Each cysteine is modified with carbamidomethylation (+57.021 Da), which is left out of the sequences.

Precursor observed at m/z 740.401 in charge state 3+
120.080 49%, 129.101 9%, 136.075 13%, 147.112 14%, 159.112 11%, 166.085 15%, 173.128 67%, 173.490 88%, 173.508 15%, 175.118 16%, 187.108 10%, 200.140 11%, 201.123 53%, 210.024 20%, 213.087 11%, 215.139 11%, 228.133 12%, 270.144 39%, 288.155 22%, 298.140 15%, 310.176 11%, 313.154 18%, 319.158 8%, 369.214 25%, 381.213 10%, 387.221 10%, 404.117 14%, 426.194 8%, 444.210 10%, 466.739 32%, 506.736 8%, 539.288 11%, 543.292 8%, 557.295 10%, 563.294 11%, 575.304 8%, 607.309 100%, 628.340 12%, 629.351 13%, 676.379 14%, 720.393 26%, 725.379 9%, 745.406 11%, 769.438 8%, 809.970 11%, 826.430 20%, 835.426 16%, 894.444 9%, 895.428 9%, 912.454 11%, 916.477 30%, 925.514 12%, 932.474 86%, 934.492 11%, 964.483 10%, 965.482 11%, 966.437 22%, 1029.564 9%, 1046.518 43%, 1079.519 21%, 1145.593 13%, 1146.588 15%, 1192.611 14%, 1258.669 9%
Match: SLSVLSSSTVIVNPDIPEAYK, 99%
Formula: C99H163N23O34
Monoisotopic mass: 2218.1733 Da
Explained intensity: 52%
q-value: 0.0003
From protein: Replication protein A 70 kDa DNA-binding subunit (Rpa1, Q8VEE4)
Location: 399-419
Observed mass: 2218.181 Da
Order not fixed by the main ion series: S1-L2, L5-V10, P17-E18
Matched peaks:
129.101 y1-H2O
136.075 imm(Y)
147.112 y1
159.112 SV-CO internal
173.128 a2
187.108 SV internal
201.123 b2
213.087 PD internal
270.144 b3-H2O
288.155 b3
298.140 PEA internal
310.176 y2
369.214 b4-H2O
381.213 y3
387.221 b4
466.739 y8++
607.309 y5
720.393 y6
835.426 y7
932.474 y8
1046.518 y9
1145.593 y10
1146.588 y10 13C
1258.669 y11

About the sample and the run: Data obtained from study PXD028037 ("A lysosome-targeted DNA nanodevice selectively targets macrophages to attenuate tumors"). The sample material stems from Mus musculus. Protein cleavage by trypsin. MS/MS on Orbitrap Fusion Lumos, fragmentation by HCD.